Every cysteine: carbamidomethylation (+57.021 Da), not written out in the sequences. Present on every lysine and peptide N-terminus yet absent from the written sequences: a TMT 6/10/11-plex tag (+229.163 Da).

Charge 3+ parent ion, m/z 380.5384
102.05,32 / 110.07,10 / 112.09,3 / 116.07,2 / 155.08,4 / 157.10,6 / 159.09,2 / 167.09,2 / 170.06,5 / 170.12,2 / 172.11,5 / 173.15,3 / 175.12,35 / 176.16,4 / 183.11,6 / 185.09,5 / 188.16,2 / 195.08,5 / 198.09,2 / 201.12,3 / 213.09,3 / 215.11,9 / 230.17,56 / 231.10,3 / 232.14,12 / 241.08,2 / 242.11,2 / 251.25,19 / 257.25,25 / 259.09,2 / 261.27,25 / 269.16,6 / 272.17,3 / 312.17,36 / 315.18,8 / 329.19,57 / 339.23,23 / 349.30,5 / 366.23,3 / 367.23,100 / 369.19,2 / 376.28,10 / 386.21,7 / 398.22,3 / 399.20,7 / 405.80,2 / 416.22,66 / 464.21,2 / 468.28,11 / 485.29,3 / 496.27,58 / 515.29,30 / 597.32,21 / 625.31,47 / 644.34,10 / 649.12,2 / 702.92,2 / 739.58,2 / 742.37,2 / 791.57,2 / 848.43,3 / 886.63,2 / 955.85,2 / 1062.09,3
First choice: HEEVSPGR [confident, 99%]
Calculated monoisotopic mass: 1138.5934 Da | Precursor error: -0.0 ppm | Cleavages seen: 7 of 7 | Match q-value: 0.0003 | Observed mass: 1138.593 Da
Fragment assignments: 175.12 = y1, 232.14 = y2, 329.19 = y3, 416.22 = y4, 515.29 = y5, 644.34 = y6, 367.23 = b1, 496.27 = b2, 625.31 = b3, 215.11 = y2-17, 312.17 = y3-17, 398.22 = y4-18, 399.20 = y4-17, 339.23 = a1, 468.28 = a2, 597.32 = a3, 155.08 = PG internal, 157.10 = SP-28 internal, 185.09 = SP internal, 231.10 = EE-28 internal, 241.08 = EE-18 internal, 242.11 = SPG internal, 259.09 = EE internal, 102.05 = imm E, 110.07 = imm H, 112.09 = imm R-17, 230.17 = tag ion

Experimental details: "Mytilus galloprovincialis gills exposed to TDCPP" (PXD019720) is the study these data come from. The sample is from Mytilus galloprovincialis. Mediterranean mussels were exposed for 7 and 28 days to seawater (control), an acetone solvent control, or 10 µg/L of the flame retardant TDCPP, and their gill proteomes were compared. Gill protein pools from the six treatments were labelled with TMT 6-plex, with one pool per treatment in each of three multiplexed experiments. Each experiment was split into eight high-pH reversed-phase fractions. Recorded for this sample: run type: fraction series; material: gills; mixed conditions: control, solvent control (acetone) and TDCPP 10 µg/L at 7 and 28 days; extract: high pH reversed-phase peptide fraction; fraction: fraction 4. enzyme=trypsin. MS used: LTQ Orbitrap Elite.